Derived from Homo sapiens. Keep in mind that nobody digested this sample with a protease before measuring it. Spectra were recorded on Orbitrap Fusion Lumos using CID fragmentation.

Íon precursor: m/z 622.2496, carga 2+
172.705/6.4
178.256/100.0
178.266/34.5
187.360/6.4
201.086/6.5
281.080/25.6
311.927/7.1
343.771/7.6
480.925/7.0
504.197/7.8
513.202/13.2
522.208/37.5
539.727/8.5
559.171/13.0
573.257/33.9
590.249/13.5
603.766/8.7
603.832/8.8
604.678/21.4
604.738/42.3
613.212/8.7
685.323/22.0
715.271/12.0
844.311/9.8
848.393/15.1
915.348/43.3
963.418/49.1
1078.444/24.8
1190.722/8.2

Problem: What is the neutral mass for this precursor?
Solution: That works out to 1242.485 Da: (m/z − 1.00728) × 2.

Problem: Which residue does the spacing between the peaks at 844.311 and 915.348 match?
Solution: Gap: 71.037 | Match: alanine (A) | Residue mass: 71.037

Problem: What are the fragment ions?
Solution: 281.08: y2+ +DM[Oxidation], 559.17: y4+ +YD, 715.27: y5+ +R, 844.31: y6+ +E, 915.35: y7+ +A, 522.21: y8++ +Q, 201.09: b2+ +AE, 685.32: b6+, 848.39: b7+ +Y, 963.42: b8+ +D, 1078.44: b9+ +D, 539.73: b9++, 513.20: y8-H2O++, 590.25: prec-CH4SO++

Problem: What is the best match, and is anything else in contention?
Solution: AEQAERYDDM[Oxidation] (0.99)